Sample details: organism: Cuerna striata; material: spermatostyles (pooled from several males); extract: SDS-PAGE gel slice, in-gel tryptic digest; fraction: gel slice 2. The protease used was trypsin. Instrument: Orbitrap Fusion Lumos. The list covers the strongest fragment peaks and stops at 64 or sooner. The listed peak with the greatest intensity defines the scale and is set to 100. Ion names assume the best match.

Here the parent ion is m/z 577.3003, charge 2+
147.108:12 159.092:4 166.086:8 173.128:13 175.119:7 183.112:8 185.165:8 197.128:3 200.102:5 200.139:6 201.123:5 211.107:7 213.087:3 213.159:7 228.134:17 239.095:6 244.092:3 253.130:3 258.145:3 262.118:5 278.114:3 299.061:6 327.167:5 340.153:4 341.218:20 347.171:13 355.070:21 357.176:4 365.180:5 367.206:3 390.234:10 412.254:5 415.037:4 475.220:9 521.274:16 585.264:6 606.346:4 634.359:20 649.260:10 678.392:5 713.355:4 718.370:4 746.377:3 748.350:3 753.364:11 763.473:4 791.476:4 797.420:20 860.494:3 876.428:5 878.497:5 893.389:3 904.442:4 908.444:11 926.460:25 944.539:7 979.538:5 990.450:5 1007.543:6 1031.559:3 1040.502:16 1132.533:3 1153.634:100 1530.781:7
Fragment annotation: a2 at 200.139 | b2-NH3 at 211.107 | b2 at 228.134 | b3-NH3 at 340.153 | b3 at 357.176 | y4 at 390.234 | y5 at 521.274 | y6 at 634.359 | y7 at 797.420 | y8-H2O at 908.444 | y8 at 926.460 | b9-NH3 at 990.450 | y9 at 1040.502
Interpretation: LNEYLMGSVK, probability 0.99
PTMs: none
Formula: C51H84N12O16S
Backbone bonds with an ion: 6 of 9
From protein: Uncharacterized protein (g.38886, A0A1B6F232)
Residues: 429-438